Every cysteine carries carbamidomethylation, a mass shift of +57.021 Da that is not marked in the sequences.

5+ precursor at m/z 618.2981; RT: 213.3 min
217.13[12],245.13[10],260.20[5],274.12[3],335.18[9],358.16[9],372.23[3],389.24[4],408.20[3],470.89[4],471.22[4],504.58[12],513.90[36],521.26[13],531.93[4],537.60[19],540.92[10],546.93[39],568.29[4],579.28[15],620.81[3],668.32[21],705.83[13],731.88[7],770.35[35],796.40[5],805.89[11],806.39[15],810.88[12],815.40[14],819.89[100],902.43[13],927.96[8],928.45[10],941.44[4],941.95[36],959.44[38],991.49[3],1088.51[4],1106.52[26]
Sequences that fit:
* DVRPPHVNADHGDEVPFVFGSFFWGMK (prob. 90%)
Mods: none; Mass error: +1.4 ppm; Share of listed intensity explained: 78%; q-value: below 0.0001; From protein: Carboxylic ester hydrolase (Ces2g, E9PV38); Organism: Mus musculus; Neutral mass: 3086.454 Da
Fragment annotation: y3 at 335.18; y4 at 521.26; y5 at 668.32; y6 at 815.40; y6^2 at 408.20; y7 at 902.43; y8 at 959.44; y9 at 1106.52; b13^2 at 705.83; b13^3 at 470.89; b14^2 at 770.35; b14^3 at 513.90; b15^2 at 819.89; b15^3 at 546.93; b16^3 at 579.28; b17^2 at 941.95; b18^2 at 991.49; y8-H2O at 941.44; y8-H2O^2 at 471.22; y9-H2O at 1088.51; b15-H2O^2 at 810.88; internal-PF-CO at 217.13; internal-PF at 245.13

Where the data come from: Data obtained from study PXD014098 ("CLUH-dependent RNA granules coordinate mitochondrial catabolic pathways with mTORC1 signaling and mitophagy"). The specimen is from Mus musculus. Experimental condition: material: primary hepatocytes; genotype: liver-specific Cluh knockout. The digest was prepared with trypsin. Recorded with HCD fragmentation (instrument: Q Exactive).